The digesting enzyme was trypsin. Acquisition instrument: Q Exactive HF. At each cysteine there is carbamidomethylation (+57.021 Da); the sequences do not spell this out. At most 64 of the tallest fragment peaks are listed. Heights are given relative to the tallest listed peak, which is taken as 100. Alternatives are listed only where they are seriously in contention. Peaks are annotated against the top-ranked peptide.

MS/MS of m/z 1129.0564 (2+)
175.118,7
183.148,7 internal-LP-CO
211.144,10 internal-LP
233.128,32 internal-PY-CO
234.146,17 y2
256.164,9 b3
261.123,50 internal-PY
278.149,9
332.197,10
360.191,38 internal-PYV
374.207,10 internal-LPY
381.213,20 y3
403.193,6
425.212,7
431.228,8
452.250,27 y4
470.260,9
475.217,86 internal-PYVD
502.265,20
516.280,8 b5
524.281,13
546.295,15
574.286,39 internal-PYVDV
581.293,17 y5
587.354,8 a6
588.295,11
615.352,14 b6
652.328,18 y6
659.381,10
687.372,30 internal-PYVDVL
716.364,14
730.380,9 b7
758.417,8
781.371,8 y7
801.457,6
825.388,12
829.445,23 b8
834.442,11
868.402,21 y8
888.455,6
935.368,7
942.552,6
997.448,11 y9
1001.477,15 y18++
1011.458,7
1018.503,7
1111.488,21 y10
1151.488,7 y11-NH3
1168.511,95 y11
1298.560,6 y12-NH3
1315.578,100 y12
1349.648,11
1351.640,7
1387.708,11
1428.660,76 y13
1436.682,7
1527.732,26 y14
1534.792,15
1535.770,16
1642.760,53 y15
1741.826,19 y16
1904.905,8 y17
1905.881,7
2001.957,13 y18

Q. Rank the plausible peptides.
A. AALPYVDVLFGNESEAEAFSK - very high

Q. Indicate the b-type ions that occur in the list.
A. b3, b5, b6, b7 and b8.

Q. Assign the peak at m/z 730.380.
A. m/z 730.380 = b7; the first 7 residues (AALPYVD), charge 1+.

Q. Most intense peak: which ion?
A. What appears at m/z 1315.578 is y12, namely the last 12 residues (FGNESEAEAFSK), charge 1+.